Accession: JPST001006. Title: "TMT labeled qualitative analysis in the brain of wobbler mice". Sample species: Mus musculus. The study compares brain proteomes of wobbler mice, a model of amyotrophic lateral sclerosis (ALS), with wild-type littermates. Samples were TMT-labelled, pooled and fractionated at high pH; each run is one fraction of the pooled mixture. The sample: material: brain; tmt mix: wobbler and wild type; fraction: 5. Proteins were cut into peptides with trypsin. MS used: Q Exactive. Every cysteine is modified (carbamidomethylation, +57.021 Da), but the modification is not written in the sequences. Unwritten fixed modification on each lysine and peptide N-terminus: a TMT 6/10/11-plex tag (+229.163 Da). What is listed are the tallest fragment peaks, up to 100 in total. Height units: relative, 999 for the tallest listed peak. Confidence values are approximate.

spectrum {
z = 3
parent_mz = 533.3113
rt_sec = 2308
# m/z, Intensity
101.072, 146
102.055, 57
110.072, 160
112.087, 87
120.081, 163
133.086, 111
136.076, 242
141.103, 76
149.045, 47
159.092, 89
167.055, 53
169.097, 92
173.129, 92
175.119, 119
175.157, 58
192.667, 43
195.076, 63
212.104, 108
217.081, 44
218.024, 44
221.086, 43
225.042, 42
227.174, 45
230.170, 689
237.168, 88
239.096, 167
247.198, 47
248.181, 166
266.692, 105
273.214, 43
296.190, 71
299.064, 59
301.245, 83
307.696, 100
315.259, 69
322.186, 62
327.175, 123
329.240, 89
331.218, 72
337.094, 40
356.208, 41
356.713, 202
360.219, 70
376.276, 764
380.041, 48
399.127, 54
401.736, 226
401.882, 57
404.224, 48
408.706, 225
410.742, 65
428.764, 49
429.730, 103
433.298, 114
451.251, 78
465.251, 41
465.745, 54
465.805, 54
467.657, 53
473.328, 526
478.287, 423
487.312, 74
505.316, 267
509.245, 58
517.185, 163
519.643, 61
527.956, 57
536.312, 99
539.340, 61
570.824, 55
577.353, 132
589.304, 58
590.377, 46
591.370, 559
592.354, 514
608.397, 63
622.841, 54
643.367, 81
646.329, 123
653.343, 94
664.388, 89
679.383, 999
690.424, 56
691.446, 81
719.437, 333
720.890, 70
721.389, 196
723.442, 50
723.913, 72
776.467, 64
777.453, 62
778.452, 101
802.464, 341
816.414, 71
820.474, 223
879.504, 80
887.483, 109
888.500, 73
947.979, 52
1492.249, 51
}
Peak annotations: 376.28 (y1 +K) | 505.32 (y2 +E) | 592.35 (y3 +S) | 679.38 (y4 +S) | 778.45 (y5 +V) | 879.50 (y6 +T) | 331.22 (b1 +T) | 478.29 (b2 +F) | 591.37 (b3 +L) | 719.44 (b4 +Q) | 820.47 (b5 +T) | 487.31 (y2-H2O) | 802.46 (b5-H2O) | 101.07 (imm(Q)) | 102.06 (imm(E)) | 120.08 (imm(F)) | 230.17 (intact tag)
First choice: TFLQTVSSEK [confident]
Modifications: only the fixed ones
Molecular formula: C66[13C]8H122N14[15N]2O22
Share of listed intensity explained: 44%
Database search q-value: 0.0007
Protein: Large ribosomal subunit protein mL53 (Mrpl53, Q9D1H8)
Residues: 32-41
Species: Mus musculus
Precursor neutral mass: 1596.912 Da
Residues the ladder does not order: none